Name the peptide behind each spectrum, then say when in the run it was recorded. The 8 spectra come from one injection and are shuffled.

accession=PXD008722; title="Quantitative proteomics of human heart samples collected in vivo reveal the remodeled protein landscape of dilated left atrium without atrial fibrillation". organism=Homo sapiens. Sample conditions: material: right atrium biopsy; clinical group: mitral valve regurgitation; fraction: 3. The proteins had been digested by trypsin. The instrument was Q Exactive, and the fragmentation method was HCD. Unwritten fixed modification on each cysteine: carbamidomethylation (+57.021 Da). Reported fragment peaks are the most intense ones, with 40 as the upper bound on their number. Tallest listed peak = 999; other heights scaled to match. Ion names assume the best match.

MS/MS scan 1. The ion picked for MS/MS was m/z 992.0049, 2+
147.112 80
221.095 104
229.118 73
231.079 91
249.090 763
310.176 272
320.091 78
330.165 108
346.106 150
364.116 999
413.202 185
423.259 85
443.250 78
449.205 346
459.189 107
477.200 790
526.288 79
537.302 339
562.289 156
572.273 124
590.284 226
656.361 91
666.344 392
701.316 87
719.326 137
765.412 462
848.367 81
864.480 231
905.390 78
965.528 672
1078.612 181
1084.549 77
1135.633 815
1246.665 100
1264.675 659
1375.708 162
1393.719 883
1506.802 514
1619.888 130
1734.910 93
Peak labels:
147.112: y1 +K
310.176: y2 +Y
423.259: y3 +I
537.302: y4 +N
666.344: y5 +E
765.412: y6 +V
864.480: y7 +V
965.528: y8 +T
1078.612: y9 +I
1135.633: y10 +G
1264.675: y11 +E
1393.719: y12 +E
1506.802: y13 +L
1619.888: y14 +L
1734.910: y15 +D
249.090: b2 +M[+15.9949]T
364.116: b3 +D
477.200: b4 +L
590.284: b5 +L
719.326: b6 +E
848.367: b7 +E
905.390: b8 +G
1246.665: y11-H2O
1375.708: y12-H2O
231.079: b2-H2O
346.106: b3-H2O
413.202: b4-CH4SO
459.189: b4-H2O
526.288: b5-CH4SO
572.273: b5-H2O
701.316: b6-H2O
221.095: a2
449.205: a4
562.289: a5
229.118: int DL
330.165: int TDL
443.250: int TDLL
Match: M[+15.9949]TDLLEEGITVVENIYK [very high, 99%]
Recorded at 59.0 min

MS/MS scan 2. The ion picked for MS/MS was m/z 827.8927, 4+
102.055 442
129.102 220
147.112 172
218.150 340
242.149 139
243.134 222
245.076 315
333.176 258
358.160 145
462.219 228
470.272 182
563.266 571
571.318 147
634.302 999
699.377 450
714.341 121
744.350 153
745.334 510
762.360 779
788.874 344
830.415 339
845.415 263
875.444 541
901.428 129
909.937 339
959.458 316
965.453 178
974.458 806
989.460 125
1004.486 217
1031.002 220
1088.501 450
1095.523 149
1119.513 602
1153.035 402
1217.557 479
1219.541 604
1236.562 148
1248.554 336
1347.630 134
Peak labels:
147.112: y1 +K
218.150: y2 +A
333.176: y3 +D
462.219: y4 +E
563.266: y5 +T
634.302: y6 +A
762.360: y7 +Q
875.444: y8 +L
1004.486: y9 +E
1119.513: y10 +D
1248.554: y11 +E
470.272: b4
571.318: b5 +T
699.377: b6 +Q
830.415: b7 +M
959.458: b8 +E
1088.501: b9 +E
1219.541: b10 +M
1347.630: b11 +K
788.874: b13^2+ +TQ
845.415: b14^2+ +L
909.937: b15^2+ +E
974.458: b16^2+ +E
1031.002: b17^2+ +L
1095.523: b18^2+ +E
1153.035: b19^2+ +D
1217.557: b20^2+ +E
129.102: y1-H2O
744.350: y7-H2O
745.334: y7-NH3
901.428: b15-NH3^2+
965.453: b16-H2O^2+
242.149: int QL
243.134: int LE
245.076: int ED
358.160: int LED
102.055: imm(E)
Match: RALETQMEEMKTQLEELEDELQATEDAK [very high, 99%]
Recorded at 56.6 min

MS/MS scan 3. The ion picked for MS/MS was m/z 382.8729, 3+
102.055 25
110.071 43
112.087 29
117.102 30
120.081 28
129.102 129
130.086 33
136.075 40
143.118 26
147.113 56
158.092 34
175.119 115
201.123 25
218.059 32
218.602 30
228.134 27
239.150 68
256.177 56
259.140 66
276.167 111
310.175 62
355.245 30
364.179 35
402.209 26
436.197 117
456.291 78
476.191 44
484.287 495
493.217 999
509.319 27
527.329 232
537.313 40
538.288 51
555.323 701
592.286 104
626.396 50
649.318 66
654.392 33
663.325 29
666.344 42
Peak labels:
175.119: y1 +R
276.167: y2 +T
436.197: y3 +C
218.602: y3^2+
493.217: y4 +G
592.286: y5 +V
663.325: y6 +A
256.177: b2 +VR
355.245: b3 +V
484.287: b4 +E
555.323: b5 +A
654.392: b6 +V
158.092: y1-NH3
259.140: y2-NH3
476.191: y4-NH3
239.150: b2-NH3
120.081: b2-NH3^2+
537.313: b5-H2O
456.291: a4
527.329: a5
626.396: a6
218.059: int GC
228.134: int AVG
102.055: imm(E)
112.087: imm(R-NH3)
Match: VRVEAVGCTR [very high, 99%]
Recorded at 13.5 min

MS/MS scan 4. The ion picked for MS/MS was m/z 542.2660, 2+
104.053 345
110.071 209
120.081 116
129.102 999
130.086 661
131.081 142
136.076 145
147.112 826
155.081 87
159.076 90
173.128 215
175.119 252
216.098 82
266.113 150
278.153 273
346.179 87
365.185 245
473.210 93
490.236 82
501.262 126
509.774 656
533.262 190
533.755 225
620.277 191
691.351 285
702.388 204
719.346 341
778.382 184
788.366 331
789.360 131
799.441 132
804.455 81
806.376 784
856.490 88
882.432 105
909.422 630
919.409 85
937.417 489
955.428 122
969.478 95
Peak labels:
147.112: y1 +K
278.153: y2 +M
365.185: y3 +S
969.478: y8
473.210: b4
620.277: b5 +F
719.346: b6 +V
806.376: b7 +S
937.417: b8 +M
129.102: y1-H2O
130.086: y1-NH3
788.366: b7-H2O
919.409: b8-H2O
691.351: a6
778.382: a7
909.422: a8
533.262: p-H2O^2+
533.755: p-NH3^2+
104.053: imm(M)
120.081: imm(F)
Match: NSDRFVSMK [very high, 99%]
Recorded at 16.0 min

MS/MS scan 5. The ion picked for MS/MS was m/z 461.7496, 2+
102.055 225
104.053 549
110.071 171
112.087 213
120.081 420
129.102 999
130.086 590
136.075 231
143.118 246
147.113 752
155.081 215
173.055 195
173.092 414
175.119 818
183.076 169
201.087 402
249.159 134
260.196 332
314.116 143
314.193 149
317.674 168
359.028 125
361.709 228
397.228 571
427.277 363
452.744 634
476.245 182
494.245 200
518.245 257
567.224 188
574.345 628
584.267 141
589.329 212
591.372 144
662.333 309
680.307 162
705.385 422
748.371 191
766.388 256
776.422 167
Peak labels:
175.119: y1 +R
591.372: y4 +FLR
361.709: y5^2+ +M
397.228: y6^2+ +A
201.087: b2 +EA
314.193: y2-NH3
427.277: y3-NH3
574.345: y4-NH3
705.385: y5-NH3
776.422: y6-NH3
183.076: b2-H2O
314.116: b3-H2O
102.055: a1
173.092: a2
452.744: p-H2O^2+
104.053: imm(M)
112.087: imm(R-NH3)
120.081: imm(F)
Match: EAMFLRR [very high, 99%]
Recorded at 20.8 min

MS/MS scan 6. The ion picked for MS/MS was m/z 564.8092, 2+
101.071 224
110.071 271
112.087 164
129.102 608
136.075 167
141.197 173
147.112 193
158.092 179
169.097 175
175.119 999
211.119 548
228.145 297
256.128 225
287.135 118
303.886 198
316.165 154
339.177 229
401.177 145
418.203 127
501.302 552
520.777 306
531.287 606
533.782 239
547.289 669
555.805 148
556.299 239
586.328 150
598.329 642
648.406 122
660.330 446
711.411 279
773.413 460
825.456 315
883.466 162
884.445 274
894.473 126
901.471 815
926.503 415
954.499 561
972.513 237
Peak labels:
175.119: y1 +R
418.203: y3 +NE
531.287: y4 +L
660.330: y5 +E
773.413: y6 +L
901.471: y7 +Q
228.145: b2 +AR
598.329: b5 +QLE
711.411: b6 +L
825.456: b7 +N
954.499: b8 +E
158.092: y1-NH3
287.135: y2-NH3
401.177: y3-NH3
883.466: y7-H2O
884.445: y7-NH3
520.777: y8-NH3^2+
211.119: b2-NH3
339.177: b3-NH3
926.503: a8
555.805: p-H2O^2+
556.299: p-NH3^2+
101.071: imm(Q)
112.087: imm(R-NH3)
Match: ARQLELNER [very high, 99%]
Recorded at 14.3 min

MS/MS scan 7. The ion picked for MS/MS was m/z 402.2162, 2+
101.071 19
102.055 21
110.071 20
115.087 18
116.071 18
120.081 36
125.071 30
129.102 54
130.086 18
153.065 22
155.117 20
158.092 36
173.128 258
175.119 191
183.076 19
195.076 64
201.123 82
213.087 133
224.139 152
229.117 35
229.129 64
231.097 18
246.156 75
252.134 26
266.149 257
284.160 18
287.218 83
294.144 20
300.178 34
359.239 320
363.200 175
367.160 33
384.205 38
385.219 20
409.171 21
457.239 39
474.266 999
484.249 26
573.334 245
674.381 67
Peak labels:
175.119: y1 +R
246.156: y2 +A
359.239: y3 +L
474.266: y4 +D
573.334: y5 +V
674.381: y6 +T
231.097: b2 +[+42.0106]-ST
158.092: y1-NH3
229.129: y2-NH3
457.239: y4-NH3
213.087: b2-H2O
102.055: a1
173.128: int TV-CO
201.123: int TV
229.117: int DL
Match: [+42.0106]-STVDLAR [very high, 99%]
Recorded at 26.6 min

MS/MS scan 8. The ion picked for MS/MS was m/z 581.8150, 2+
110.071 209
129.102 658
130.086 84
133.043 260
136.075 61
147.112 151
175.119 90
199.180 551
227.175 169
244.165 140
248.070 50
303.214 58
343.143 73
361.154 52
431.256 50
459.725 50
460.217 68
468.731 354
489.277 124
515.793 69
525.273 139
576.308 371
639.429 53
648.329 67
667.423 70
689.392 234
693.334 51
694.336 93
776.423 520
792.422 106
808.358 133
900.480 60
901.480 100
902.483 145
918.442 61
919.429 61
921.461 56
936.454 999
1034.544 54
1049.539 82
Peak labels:
147.112: y1 +K
303.214: y2 +R
489.277: y4 +GE
576.308: y5 +S
689.392: y6 +L
776.423: y7 +S
936.454: y8 +C
468.731: y8^2+
1049.539: y9 +L
525.273: y9^2+
227.175: b2 +LL
129.102: y1-H2O
130.086: y1-NH3
918.442: y8-H2O
919.429: y8-NH3
459.725: y8-H2O^2+
460.217: y8-NH3^2+
199.180: a2
248.070: int CS
343.143: int LCS-H2O
361.154: int LCS
133.043: imm(C(cam))
Match: LLCSLSGERK [very high, 99%]
Recorded at 18.3 min